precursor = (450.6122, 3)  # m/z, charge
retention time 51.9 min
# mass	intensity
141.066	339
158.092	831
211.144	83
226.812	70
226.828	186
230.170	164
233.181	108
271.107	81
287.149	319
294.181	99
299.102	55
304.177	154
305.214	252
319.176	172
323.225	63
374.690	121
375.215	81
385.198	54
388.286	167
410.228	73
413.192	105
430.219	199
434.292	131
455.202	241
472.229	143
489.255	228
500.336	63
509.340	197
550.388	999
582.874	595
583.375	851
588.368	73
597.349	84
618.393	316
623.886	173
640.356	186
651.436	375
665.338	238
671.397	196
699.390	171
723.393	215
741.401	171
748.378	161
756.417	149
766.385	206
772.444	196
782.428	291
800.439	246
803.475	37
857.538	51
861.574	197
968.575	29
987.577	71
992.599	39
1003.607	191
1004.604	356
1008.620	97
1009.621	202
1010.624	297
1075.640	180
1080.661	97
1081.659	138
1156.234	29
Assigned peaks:
550.388  y2
651.436  y3
861.574  y5
509.340  y6(2+)
582.874  y7(2+)
618.393  y8(2+)
489.255  b4
699.390  b6
800.439  b7
434.292  y1-NH3
500.336  y6-H2O(2+)
472.229  b4-NH3
782.428  b7-H2O
158.092  a2
671.397  a6
772.444  a7
375.215  int AFR
305.214  cleaved tag
583.375  y7(2+) M+1
Proposed peptides:
#1 NAFRPLTVK(tmtpro) [almost certain]
Mods: a TMTpro tag on K9 | Chemical formula: C56[13C]7H105N15[15N]2O15 | Calculated monoisotopic mass: 1348.8152 Da | Precursor mass error: -0.3 ppm | Intensity explained: 50% | Backbone bonds with an ion: 6 of 8

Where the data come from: Enzyme used for proteolysis: trypsin. The instrument was Orbitrap Fusion Lumos.